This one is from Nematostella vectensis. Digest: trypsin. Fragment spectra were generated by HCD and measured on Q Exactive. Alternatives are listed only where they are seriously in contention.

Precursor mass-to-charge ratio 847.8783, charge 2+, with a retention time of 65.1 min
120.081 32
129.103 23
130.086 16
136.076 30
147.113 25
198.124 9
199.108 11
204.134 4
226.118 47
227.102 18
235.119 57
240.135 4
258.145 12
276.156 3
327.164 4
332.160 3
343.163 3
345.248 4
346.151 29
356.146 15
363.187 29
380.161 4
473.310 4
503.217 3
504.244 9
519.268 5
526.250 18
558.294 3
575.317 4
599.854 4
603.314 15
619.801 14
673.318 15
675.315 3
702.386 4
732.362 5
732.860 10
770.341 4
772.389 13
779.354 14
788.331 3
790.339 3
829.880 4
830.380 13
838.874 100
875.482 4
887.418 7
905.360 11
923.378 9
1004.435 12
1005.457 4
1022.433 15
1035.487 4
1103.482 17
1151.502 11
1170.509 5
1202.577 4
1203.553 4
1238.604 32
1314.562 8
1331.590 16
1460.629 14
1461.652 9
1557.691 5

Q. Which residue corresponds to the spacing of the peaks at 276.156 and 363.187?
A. Peak-to-peak difference 87.031; matches serine (S), residue mass 87.032.

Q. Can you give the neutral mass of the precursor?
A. That works out to 1693.742 Da: (m/z − 1.00728) × 2.

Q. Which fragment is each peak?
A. 147.113 (y1), 276.156 (y2), 363.187 (y3), 526.250 (y4), 673.318 (y5), 772.389 (y6), 887.418 (y7), 1103.482 (y9), 1202.577 (y10), 1331.590 (y11), 1460.629 (y12), 1557.691 (y13), 779.354 (y13(2+)), 235.119 (b2), 923.378 (b8), 1022.433 (b9), 129.103 (y1-H2O), 130.086 (y1-NH3), 258.145 (y2-H2O), 770.341 (y13-H2O(2+)), 346.151 (b3-H2O), 675.315 (b6-H2O), 790.339 (b7-H2O), 905.360 (b8-H2O), 1004.435 (b9-H2O), 1151.502 (b10-H2O), 1314.562 (b11-H2O), 838.874 (p-H2O(2+)), 199.108 (int. PE-CO), 227.102 (int. PE), 356.146 (int. PEE), 120.081 (immonium F), 136.076 (immonium Y)

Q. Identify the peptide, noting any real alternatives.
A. HPEEVTDDVFYSEK
ID confidence: 99%
Could also be: -

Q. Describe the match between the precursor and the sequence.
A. Calculated m/z: 847.8808; error: -3.0 ppm.

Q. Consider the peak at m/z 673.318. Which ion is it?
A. The peak at m/z 673.318 is y5: the last 5 residues (FYSEK), charge 1+.

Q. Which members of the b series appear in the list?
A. b2, b8 and b9.